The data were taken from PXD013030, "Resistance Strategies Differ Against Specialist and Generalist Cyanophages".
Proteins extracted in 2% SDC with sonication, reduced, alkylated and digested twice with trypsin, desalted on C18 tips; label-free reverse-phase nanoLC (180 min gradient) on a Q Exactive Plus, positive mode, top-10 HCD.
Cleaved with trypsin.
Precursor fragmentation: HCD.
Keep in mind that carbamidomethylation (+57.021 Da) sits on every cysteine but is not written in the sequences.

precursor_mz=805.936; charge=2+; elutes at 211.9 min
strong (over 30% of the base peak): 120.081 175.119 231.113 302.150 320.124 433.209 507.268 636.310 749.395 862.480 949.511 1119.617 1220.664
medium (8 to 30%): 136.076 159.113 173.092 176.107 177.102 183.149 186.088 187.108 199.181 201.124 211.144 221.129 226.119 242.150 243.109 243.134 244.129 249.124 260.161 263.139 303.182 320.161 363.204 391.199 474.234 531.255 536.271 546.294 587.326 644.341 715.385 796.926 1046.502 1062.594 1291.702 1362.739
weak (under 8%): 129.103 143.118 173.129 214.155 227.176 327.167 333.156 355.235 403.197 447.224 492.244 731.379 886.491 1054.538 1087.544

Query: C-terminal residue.
The residue is arginine (R).

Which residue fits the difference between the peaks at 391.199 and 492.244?
Delta = 101.045; match: threonine (T) (residue mass 101.048).

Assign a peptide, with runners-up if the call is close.
FTAATGLSLLEGFQR [90%]

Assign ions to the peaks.
y1 +R	175.12
y2 +Q	303.18
y4 +GF	507.27
y5 +E	636.31
y8 +SLL	949.51
y9 +L	1062.59
y10 +G	1119.62
y11 +T	1220.66
y12 +A	1291.70
y13 +A	1362.74
b2 +FT	249.12
b3 +A	320.16
b4 +A	391.20
b5 +T	492.24
b2-18	231.11
b3-18	302.15
b5-18	474.23
b6-18	531.26
b7-18	644.34
b8-18	731.38
a2	221.13
a4	363.20
precursor-18^2+	796.93
int. TA	173.09
int. LS-28	173.13
int. LL-28	199.18
int. LS	201.12
int. TAA-18	226.12
int. LL	227.18
int. LE	243.13
int. TAA	244.13
int. GFQ	333.16
int. LEGF	447.22
Imm-F	120.08

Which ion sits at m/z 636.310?
At m/z 636.310: y5, corresponding to the last 5 residues (EGFQR), charge 1+.